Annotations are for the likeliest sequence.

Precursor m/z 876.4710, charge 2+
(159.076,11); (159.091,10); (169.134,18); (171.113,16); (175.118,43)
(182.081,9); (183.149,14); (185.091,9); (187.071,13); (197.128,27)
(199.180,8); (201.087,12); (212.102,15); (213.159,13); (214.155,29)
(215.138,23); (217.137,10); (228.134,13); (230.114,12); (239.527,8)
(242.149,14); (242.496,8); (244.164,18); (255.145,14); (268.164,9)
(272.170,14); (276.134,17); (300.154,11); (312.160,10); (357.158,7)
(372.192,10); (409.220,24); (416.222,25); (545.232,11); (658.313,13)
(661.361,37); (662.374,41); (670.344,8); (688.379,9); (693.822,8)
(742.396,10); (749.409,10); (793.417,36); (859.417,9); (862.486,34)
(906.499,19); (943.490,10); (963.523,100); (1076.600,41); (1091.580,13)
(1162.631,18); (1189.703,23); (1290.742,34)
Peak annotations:
- 175.118: y1
- 409.220: y3
- 793.417: y7
- 906.499: y8
- 963.523: y9
- 1076.600: y10
- 1189.703: y11
- 1290.742: y12
- 187.071: b2
- 545.232: b5-H2O
- 658.313: b6-H2O
- 159.076: a2
- 228.134: int GLG
Putative peptide: DAFQTLIGLGLVDSFR
Estimated confidence: 0.99
Modified residues: none
Elemental formula: C80H126N20O24
Cleavages seen: 9 of 15
From protein: Exodeoxyribonuclease III (Xth) (xthA2, Q1LP51)
Position in protein: 182-197
Taxon: Cupriavidus metallidurans
Stretches of unproven order: D1-A2, F3-Q4, G10-D13, S14-F15

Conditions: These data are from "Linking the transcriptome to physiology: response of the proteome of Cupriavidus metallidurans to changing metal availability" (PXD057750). The sample comes from Cupriavidus metallidurans CH34. The protease used was trypsin. MS instrument: Orbitrap Exploris 480 | fragmentation: HCD.